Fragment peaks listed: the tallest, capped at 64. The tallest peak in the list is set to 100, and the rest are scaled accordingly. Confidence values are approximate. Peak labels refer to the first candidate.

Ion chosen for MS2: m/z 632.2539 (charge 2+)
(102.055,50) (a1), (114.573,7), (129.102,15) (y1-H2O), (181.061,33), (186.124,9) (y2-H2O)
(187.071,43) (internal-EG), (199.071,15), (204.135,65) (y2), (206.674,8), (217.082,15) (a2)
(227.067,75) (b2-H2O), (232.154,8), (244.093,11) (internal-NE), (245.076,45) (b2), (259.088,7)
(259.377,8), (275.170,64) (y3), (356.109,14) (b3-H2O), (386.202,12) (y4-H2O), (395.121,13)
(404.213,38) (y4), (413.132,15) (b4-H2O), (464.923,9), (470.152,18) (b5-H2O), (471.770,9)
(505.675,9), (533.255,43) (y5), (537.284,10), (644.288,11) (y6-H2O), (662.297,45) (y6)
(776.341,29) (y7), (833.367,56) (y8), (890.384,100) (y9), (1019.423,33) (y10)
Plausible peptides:
1) EDEGGNEEEAGK	0.99
Modified residues: none | Elemental formula: C48H74N14O26 | Share of listed intensity explained: 86% | Protein: High mobility group nucleosome-binding domain-containing protein 5 (HMGN5, P82970) | Location: 240-251 | Stretches of unproven order: E1-D2, G11-K12

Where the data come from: Sample from Homo sapiens. Recorded for this sample: material: colorectal tissue, microdissected cells (FFPE); clinical group: normal mucosa. The proteins underwent trypsin digestion. The method of fragmentation was HCD.